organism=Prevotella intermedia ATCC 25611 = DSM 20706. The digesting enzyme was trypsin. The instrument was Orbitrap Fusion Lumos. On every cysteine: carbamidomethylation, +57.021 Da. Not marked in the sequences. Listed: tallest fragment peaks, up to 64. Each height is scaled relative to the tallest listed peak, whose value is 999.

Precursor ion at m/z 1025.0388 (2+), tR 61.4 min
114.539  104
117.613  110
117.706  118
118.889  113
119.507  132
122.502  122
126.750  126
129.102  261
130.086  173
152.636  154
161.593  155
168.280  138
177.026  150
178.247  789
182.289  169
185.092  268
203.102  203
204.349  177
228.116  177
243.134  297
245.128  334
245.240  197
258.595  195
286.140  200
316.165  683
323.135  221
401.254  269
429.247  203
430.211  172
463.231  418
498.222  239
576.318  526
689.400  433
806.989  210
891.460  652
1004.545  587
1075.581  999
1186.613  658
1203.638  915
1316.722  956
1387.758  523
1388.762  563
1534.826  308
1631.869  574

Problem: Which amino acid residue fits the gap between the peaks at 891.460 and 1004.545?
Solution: gap=113.085; residue=leucine or isoleucine (L/I); residue mass=113.084

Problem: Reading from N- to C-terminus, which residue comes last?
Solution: Lysine, symbol K.

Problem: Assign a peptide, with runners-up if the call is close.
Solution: TTTNPFAIQALSDLLCGVK (99%)

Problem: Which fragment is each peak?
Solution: {"y4": 463.23, "y5": 576.32, "y6": 689.40, "y8": 891.46, "y9": 1004.55, "y10": 1075.58, "y11": 1203.64, "y12": 1316.72, "y13": 1387.76, "y14": 1534.83, "y15": 1631.87, "b2": 203.10, "y1-H2O": 129.10, "y1-NH3": 130.09, "y11-NH3": 1186.61, "b2-H2O": 185.09, "b3-H2O": 286.14, "b5-NH3": 498.22, "PF internal": 245.13, "PFA internal": 316.17, "PFAI internal": 429.25, "NPFA internal": 430.21, "y13+i": 1388.76}

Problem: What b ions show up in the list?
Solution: b2.

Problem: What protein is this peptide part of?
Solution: chorismate mutase (CTM62_08705, A0A2D3L892), residues 110 to 128 (not unique: other genes encoding it, 12).